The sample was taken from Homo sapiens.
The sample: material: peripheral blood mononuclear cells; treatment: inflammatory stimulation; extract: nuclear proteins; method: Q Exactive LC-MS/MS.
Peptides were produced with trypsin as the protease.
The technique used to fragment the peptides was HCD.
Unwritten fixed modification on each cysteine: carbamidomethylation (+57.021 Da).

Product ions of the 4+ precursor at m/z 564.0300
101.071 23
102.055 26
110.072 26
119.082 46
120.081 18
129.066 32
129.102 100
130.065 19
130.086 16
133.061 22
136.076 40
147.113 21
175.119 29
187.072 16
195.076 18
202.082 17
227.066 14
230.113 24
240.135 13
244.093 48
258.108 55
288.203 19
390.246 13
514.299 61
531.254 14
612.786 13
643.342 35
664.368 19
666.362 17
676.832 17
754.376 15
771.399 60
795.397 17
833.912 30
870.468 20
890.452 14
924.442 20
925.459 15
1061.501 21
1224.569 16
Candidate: TQDQISNIKYHEEFEKSR with an M+1 precursor (confidence 90%)
Formula: C97H150N28O34
Explained intensity: 36%
Bond coverage: 11 of 17
Protein: LIM and SH3 domain protein 1 (LASP1, Q14847)
Species: Homo sapiens
Residues the ladder does not order: T1-Q2, D3-Q4, S6-I8, F14-E15, K16-S17
Fragment assignments: 136.08 [imm Y], 833.91 [y13++], 175.12 [y1], 102.06 [imm E], 110.07 [imm H], 230.11 [b2], 101.07 [imm Q], 1061.50 [y8], 924.44 [y7], 120.08 [imm F], 795.40 [y6], 666.36 [y5], 676.83 [y10++], 1224.57 [y9], 531.25 [y8++], 890.45 [y14++], 390.25 [y3], 612.79 [y9++]